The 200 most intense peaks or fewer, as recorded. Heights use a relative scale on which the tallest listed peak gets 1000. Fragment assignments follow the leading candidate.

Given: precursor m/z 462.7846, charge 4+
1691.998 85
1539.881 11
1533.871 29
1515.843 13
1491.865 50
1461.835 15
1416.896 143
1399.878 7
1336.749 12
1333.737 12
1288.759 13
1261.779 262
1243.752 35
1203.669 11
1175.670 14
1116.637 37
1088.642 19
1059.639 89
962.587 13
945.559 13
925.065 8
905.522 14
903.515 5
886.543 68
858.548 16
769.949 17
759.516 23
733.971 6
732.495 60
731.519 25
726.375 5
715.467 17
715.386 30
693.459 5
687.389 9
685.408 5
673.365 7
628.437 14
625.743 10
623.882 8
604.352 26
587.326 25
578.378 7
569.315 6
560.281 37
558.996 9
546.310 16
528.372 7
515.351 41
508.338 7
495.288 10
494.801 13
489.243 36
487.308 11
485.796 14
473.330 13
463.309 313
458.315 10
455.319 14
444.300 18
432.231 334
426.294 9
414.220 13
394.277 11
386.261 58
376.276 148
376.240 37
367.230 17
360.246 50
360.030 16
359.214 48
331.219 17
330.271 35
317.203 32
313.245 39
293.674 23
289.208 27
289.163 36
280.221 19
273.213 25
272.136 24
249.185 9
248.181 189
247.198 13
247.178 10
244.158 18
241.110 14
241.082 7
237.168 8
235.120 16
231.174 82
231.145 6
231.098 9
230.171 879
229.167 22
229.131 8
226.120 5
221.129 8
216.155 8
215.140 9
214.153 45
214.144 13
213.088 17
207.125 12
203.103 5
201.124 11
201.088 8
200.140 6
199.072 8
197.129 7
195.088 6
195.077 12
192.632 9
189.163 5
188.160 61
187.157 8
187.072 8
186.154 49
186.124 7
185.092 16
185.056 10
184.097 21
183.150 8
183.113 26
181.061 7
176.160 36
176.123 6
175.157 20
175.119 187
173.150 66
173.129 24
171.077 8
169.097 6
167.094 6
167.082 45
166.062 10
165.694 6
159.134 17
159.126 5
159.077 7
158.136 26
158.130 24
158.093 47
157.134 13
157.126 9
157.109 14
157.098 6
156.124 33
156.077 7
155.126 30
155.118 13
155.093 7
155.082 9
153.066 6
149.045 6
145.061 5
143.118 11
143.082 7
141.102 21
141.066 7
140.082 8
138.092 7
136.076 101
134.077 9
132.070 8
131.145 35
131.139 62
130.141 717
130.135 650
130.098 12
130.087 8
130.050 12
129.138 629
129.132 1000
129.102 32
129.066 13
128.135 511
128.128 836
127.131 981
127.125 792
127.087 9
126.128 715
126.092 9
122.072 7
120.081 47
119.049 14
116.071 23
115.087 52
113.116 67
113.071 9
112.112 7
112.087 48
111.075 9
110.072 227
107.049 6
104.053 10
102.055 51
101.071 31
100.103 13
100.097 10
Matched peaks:
376.276,y1 +K[TMT6plex]
732.495,y4 +SLR
962.587,y6 +TE
1416.896,y8 +PK[TMT6plex]
317.203,b1 +[TMT6plex]-S
432.231,b2 +D
886.543,b4 +PK[TMT6plex]
1116.637,b6 +TE
1203.669,b7 +S
515.351,y2-NH3
628.437,y3-NH3
715.467,y4-NH3
945.559,y6-NH3
1399.878,y8-NH3
414.220,b2-H2O
289.208,a1
858.548,a4
1088.642,a6
1175.670,a7
102.055,imm(E)
112.087,imm(R-NH3)
230.171,intact tag
126.128,reporter
127.125,reporter
127.131,reporter
128.128,reporter
128.135,reporter
129.132,reporter
129.138,reporter
130.135,reporter
130.141,reporter
131.139,reporter
131.145,reporter
231.174,intact tag isotope
Proposed peptide: [TMT6plex]-SDPK[TMT6plex]TESLRK[TMT6plex] (confidence 99%)
Mods: a TMT 6/10/11-plex tag on the N-terminus, a TMT 6/10/11-plex tag on K4 and a TMT 6/10/11-plex tag on K10
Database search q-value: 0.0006
Source protein: Transcription elongation factor A N-terminal and central domain-containing protein 2 (TCEANC2, Q96MN5)

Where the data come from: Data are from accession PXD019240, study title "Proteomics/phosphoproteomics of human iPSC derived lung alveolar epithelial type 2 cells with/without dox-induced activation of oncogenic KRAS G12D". The material is from Homo sapiens. Experimental condition: strain: iPSC line with NKX2-1 GFP and SFTPC tdTomato reporters; material: iPSC-derived alveolar epithelial type 2 cells; genotype: doxycycline-inducible KRAS G12D in AAVS1; extract: whole proteome; tmt mix: doxycycline vs vehicle. Peptides were generated by digestion with trypsin. What were the spectra measured on? Q Exactive HF-X. These are deconvoluted peaks, so an ion of higher charge, the precursor included, can appear at its 1+ m/z.